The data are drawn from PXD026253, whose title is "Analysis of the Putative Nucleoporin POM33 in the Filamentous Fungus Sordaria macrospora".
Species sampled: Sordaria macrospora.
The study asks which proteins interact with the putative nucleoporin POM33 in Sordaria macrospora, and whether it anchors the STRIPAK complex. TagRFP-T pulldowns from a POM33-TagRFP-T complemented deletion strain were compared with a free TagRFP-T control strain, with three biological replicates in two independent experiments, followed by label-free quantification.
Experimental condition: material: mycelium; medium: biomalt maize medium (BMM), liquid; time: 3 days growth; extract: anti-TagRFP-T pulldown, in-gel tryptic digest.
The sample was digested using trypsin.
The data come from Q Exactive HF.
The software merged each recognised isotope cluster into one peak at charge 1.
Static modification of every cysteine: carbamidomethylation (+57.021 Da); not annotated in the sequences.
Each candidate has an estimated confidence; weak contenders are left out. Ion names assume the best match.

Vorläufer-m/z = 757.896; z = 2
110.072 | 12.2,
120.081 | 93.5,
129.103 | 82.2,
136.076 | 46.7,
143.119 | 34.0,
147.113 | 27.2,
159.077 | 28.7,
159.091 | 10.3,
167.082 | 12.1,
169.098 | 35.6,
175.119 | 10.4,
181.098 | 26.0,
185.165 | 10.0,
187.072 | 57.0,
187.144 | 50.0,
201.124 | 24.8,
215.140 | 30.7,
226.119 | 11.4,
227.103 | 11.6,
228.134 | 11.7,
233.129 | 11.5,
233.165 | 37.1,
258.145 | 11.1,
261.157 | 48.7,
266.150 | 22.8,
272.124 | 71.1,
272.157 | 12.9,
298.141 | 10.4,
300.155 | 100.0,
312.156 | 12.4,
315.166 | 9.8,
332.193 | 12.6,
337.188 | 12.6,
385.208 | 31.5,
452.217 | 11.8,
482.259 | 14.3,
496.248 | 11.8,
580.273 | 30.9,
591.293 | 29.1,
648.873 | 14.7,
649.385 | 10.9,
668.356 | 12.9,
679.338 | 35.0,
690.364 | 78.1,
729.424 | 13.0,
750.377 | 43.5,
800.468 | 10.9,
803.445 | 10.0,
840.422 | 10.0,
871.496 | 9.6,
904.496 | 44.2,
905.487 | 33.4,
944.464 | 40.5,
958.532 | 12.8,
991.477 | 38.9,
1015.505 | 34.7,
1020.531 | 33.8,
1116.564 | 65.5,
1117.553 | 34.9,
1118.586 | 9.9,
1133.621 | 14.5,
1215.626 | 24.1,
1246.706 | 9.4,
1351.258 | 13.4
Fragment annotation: 147.113 y(1) +K; 668.356 y(6); 944.464 y(8) +FE; 1015.505 y(9) +A; 1116.564 y(10) +T; 1215.626 y(11) +V; 187.072 b(2) +DA; 300.155 b(3) +L; 991.477 b(10); 129.103 y(1)-H2O; 482.259 b(5)-H2O; 159.077 a(2); 272.157 a(3); 120.081 immonium F; 136.076 immonium Y
Plausible peptides:
- DALVTAFESGTYLK	90%
PTMs: none
Calculated monoisotopic mass: 1513.7664 Da
Intensity explained: 38%
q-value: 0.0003
Residues whose order the peaks leave open: D1-A2, F7-E8, S9-G10, T11-L13